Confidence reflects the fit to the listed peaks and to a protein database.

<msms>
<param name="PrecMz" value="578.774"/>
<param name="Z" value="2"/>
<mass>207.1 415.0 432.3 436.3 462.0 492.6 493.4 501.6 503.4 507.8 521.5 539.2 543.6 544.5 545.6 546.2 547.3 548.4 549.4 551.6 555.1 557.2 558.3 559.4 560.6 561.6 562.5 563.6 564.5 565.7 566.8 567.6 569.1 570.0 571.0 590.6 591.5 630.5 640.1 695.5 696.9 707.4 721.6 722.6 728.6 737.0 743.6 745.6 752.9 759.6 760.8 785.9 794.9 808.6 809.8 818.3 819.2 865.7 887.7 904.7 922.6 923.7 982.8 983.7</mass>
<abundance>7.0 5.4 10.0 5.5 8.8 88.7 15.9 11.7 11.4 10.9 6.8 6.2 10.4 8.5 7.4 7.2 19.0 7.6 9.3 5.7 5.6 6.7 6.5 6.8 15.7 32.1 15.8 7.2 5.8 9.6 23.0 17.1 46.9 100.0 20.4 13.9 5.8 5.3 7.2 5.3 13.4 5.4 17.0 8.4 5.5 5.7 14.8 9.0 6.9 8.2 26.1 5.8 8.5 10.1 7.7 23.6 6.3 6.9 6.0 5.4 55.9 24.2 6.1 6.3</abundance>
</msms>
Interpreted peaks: 432.3 y4, 436.3 b5, 462.0 y10 2+, 503.4 y5, 543.6 y11 2+, 549.4 b6-H2O, 570.0 precursor-H2O 2+, 590.6 y6, 591.5 y6 M+1, 707.4 b8-H2O, 721.6 y7, 722.6 y7 M+1, 808.6 y8, 922.6 y10, 923.7 y10 M+1, 982.8 b11
Peptide matches:
1. AYGGSMSASAVR (prob. 99%)
Elemental formula: C47H77N15O17S
Intensity explained: 33%
Bonds covered: 8 of 11

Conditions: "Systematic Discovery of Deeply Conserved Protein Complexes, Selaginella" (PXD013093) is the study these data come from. Taxonomy: Selaginella moellendorffii. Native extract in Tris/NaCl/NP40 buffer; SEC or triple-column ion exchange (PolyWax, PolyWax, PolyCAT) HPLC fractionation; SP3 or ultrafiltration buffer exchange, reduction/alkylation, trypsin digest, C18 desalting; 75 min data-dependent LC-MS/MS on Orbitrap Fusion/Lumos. Experimental condition: run type: fraction series; material: green tissue; extract: native protein extract, size exclusion chromatography; fraction: SEC fraction 20. The proteins underwent trypsin digestion. What were the spectra measured on? Orbitrap Fusion Lumos. Fragment masses are of low resolution, good to about 0.5 m/z.